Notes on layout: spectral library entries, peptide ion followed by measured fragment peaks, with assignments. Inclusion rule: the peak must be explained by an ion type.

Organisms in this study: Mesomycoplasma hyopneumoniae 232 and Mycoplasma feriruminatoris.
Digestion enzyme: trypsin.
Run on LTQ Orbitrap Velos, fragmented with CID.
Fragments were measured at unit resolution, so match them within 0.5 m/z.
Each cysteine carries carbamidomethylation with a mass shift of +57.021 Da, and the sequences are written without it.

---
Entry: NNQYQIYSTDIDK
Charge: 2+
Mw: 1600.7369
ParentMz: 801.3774
mzs: [262.18,340.15,357.15,375.24,490.31,503.21,520.21,521.21,591.32,631.28,648.43,678.36,679.38,744.32,745.42,761.42,762.36,823.50,841.43,842.42,907.40,924.45,925.41,936.57,954.50,955.51,994.54,1064.55,1065.59,1066.60,1082.55,1083.56,1245.63,1246.67,1323.56,1340.69,1356.64,1373.79,1374.82,1455.75]
intensities: [3.3,10.5,8.8,4.5,8.6,9.2,11.2,3.4,10.8,7.8,5.3,62.4,9.8,21.8,4.9,18.0,8.5,3.5,100.0,23.3,13.7,7.3,2.3,3.4,50.3,15.7,2.5,3.6,8.8,4.8,40.6,10.5,47.5,20.3,3.7,2.4,4.1,9.7,4.4,3.3]
annotation: ["y2","b3-17","b3","y3","y4","b4-17","b4","b4 13C","y5","b5-17","b5","y6","y6 13C","b6-17","b6-17 13C","b6","b6 13C","y7-18","y7","y7 13C","b7-17","b7","b7 13C","y8-18","y8","y8 13C","b8-17","y9-18","y9-17","y9-17 13C","y9","y9 13C","y10","y10 13C","b11-17","b11","y11-17","y11","y11 13C","b12"]
Probability: 99%

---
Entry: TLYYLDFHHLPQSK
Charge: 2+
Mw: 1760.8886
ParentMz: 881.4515
mzs: [360.11,378.14,441.25,459.28,460.25,541.34,555.28,572.38,611.50,636.39,652.47,683.84,691.51,692.98,709.43,710.42,751.42,769.50,774.64,846.49,847.43,976.64,993.58,994.62,1035.54,1053.52,1054.71,1090.58,1108.61,1109.69,1190.66,1191.65,1221.74,1222.70,1285.79,1303.74,1304.71,1384.79,1385.83,1547.82,1548.87]
intensities: [6.1,12.4,12.2,89.0,14.9,4.8,9.7,23.2,6.7,6.4,6.1,4.8,6.1,29.5,35.8,9.1,8.4,5.7,63.4,30.2,7.9,5.1,40.4,16.1,5.3,17.4,11.0,17.1,46.9,19.1,30.8,16.2,23.7,9.1,6.8,100.0,56.6,16.4,10.6,6.2,4.8]
annotation: ["b3-18","b3","y4-18","y4","y4 13C","b4","y5-17 or y9^2","y5","y10^2","b5-18","b10^2","y11-18^2","y6-18","y11^2","y6","y6 13C","b6-18","b6","y12^2","y7","y7 13C","y8-17","y8","y8 13C","b8-18","b8","b8 13C","y9-18","y9","y9 13C","b9","b9 13C","y10","y10 13C","b10-18","b10","b10 13C","y11","y11 13C","y12","y12 13C"]
Probability: 99%

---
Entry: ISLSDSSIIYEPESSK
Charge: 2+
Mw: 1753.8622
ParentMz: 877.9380
mzs: [321.07,383.12,401.24,529.17,547.24,548.16,585.32,603.24,658.31,672.32,676.26,677.21,690.37,777.84,785.40,786.44,803.48,804.54,839.37,840.42,898.46,899.58,916.51,934.37,952.47,953.44,1061.51,1065.52,1066.55,1079.60,1080.60,1152.55,1153.62,1190.54,1191.51,1208.59,1209.62,1239.57,1240.70,1354.77,1355.69,1441.66,1442.67]
intensities: [4.2,2.8,2.8,4.4,54.5,5.4,3.6,3.8,18.9,11.2,33.0,6.3,4.0,3.8,24.1,3.4,10.8,4.5,90.3,19.2,8.5,3.1,6.5,2.8,100.0,29.9,7.9,23.5,5.5,9.2,4.0,15.9,4.6,11.1,3.0,12.1,5.6,11.1,6.8,5.5,4.7,11.7,4.4]
annotation: ["y3","b4-18","b4","y5-18","y5","y5 13C","b6-18","b6","y6-18","b7-18","y6","y6 13C","b7","y14^2","b8-18","b8-18 13C","b8","b8 13C","y7","y7 13C","b9-18","b9-18 13C","b9","y8-18","y8","y8 13C","b10-18","y9","y9 13C","b10","b10 13C","y10","y10 13C","b11-18","b11-18 13C","b11","b11 13C","y11","y11 13C","y12","y12 13C","y13","y13 13C"]
Probability: 99%

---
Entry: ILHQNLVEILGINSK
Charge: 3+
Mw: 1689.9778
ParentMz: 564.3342
mzs: [316.33,348.25,409.93,461.30,474.47,500.41,518.36,519.37,522.07,530.98,587.60,606.48,616.23,631.44,632.44,719.46,744.51,745.68,818.53,819.57,873.64,874.55,947.60,948.58,1060.71,1061.77]
intensities: [3.3,4.2,7.4,10.0,18.9,2.1,100.0,16.2,10.8,48.7,28.0,2.8,10.7,22.7,5.9,7.8,7.1,2.5,6.3,2.1,11.4,4.0,13.9,4.0,10.0,4.2]
annotation: ["y6^2","y3","b7^2","y4","b8^2","y5-18","y5","y5 13C","b9-18^2","b9^2","b10^2","b5","b11^2","y6","y6 13C","b6","y7","y7 13C","b7","b7 13C","y8","y8 13C","b8","b8 13C","b9","b9 13C"]
Probability: 99%

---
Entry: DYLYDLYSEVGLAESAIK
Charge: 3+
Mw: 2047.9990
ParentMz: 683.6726
mzs: [279.11,392.22,418.29,547.41,552.20,618.39,619.36,631.49,783.45,788.48,789.59,829.51,886.35,952.17,1162.58,1318.74,1319.81]
intensities: [18.3,15.8,17.2,35.1,8.4,72.9,26.1,15.6,14.7,100.0,45.9,26.0,56.9,41.2,13.0,14.9,8.1]
annotation: ["b2","b3","y4","y5","y11^2","y6","y6 13C","b10^2","b6","y8","y8 13C","y15^2","y16^2 or b16-18^2","b17^2","b9","b11","b11 13C"]
Probability: 99%

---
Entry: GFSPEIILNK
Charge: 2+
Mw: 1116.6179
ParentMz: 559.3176
mzs: [177.02,204.98,261.11,292.05,374.22,413.81,448.35,457.39,487.35,488.33,600.43,601.44,613.29,631.33,632.24,726.39,729.45,730.51,744.41,826.49,827.50,839.49,857.55,913.50,914.53]
intensities: [3.1,3.3,2.8,7.9,6.4,26.7,100.0,35.2,7.5,1.6,5.5,1.6,1.9,4.3,1.1,2.1,6.9,1.6,4.3,28.3,6.9,1.4,2.1,14.9,4.4]
annotation: ["a2","b2","y2","b3","y3","y7^2","y8-18^2","y8^2","y4","y4 13C","y5","y5 13C","b6-18","b6","b6 13C","b7-18","y6","y6 13C","b7","y7","y7 13C","b8-18","b8","y8","y8 13C"]
Probability: 99%